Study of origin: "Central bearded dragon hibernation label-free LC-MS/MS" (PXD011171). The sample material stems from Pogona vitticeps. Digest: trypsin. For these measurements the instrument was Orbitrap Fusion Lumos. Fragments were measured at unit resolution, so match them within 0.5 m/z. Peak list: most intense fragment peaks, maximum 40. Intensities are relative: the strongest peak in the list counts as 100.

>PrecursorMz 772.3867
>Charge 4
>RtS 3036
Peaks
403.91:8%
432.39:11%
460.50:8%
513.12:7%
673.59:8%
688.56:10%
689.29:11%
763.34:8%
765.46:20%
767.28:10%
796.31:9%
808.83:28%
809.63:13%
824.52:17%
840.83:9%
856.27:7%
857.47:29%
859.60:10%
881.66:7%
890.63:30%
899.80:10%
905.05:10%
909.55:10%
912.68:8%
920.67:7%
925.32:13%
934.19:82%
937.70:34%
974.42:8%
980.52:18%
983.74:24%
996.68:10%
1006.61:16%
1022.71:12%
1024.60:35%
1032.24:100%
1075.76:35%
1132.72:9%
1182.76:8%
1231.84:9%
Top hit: RAFGPPPTLSPVSYSSSSSRFASASSAGATR
How sure: high, 90%
Mods: none
Chemical formula: C133H208N40O45
Intensity explained: 69%
Source protein: Peripherin isoform X1 (PRPH, A0ABM5FNU1)
Location: 11-41
Species: Pogona vitticeps
Precursor neutral mass: 3085.518 Da
Fragment matches:
  432.39 b4
  513.12 b10 2+
  765.46 y16 2+
  808.83 y17 2+
  824.52 b8
  881.66 y18-H2O 2+
  890.63 y18 2+
  905.05 y28 3+
  920.67 b9-NH3
  934.19 y19 2+
  937.70 b9
  983.74 y20 2+
  996.68 a10
  1006.61 b10-H2O
  1022.71 b20-H2O 2+
  1024.60 b10
  1032.24 y21 2+
  1075.76 y22 2+
  1182.76 y24 2+